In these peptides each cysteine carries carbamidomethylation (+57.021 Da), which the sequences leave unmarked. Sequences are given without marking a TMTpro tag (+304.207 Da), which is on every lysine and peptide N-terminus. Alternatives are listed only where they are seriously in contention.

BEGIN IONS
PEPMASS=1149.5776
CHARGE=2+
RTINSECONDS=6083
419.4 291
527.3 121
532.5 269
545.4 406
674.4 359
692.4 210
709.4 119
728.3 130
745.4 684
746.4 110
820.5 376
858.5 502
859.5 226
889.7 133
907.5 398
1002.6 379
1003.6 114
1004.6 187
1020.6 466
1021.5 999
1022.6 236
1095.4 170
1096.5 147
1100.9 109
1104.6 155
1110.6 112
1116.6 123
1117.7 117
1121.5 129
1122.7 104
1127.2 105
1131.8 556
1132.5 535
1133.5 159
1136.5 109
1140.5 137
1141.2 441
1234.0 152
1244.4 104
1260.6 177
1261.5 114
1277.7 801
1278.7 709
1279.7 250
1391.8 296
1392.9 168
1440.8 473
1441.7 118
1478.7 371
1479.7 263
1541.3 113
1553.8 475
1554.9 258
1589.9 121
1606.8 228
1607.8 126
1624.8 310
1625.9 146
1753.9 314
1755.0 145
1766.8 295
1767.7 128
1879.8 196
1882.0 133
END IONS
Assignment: NLCQSLQEYLAEQNQR
How sure: near certain, 99%
Mods: only the fixed ones | Chemical formula: C90[13C]7H157N27[15N]2O33S | Precursor mass error: +0.5 ppm | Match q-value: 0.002 | Organism: Rattus norvegicus | Observed mass: 2297.141 Da
Marked peaks:
419.4 → b1
527.3 → y4-H2O
532.5 → b2
545.4 → y4
674.4 → y5
692.4 → b3
728.3 → y6-NH3
745.4 → y6
746.4 → y6 M+1
820.5 → b4
858.5 → y7
859.5 → y7 M+1
907.5 → b5
1002.6 → b6-H2O
1020.6 → b6
1021.5 → y8
1022.6 → y8 M+1
1140.5 → prec-H2O^2
1260.6 → y10-H2O or b8-NH3
1277.7 → b8
1278.7 → y10
1279.7 → y10 M+1
1391.8 → y11
1392.9 → y11 M+1
1440.8 → b9
1441.7 → b9 M+1
1478.7 → y12
1479.7 → y12 M+1
1553.8 → b10
1554.9 → b10 M+1
1589.9 → y13-NH3
1606.8 → y13
1607.8 → y13 M+1
1624.8 → b11
1625.9 → b11 M+1
1753.9 → b12
1755.0 → b12 M+1
1766.8 → y14
1767.7 → y14 M+1
1879.8 → y15
1882.0 → b13

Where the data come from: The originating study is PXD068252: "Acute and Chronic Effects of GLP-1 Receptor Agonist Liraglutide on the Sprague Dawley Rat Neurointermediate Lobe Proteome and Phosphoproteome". This sample is of Rattus norvegicus origin. Trypsin digestion, TMTpro 16-plex labelling, high pH reversed-phase fractionation (20 fractions), optional TiO2/FeNTA phosphopeptide enrichment, nano-LC-MS/MS on Orbitrap Fusion Lumos. Sample conditions: material: neurointermediate lobe of pituitary; strain: Sprague Dawley; fraction: 10. Peptides were produced with trypsin as the protease. Acquired on Orbitrap Fusion Lumos with CID. Fragment masses are of low resolution, good to about 0.5 m/z.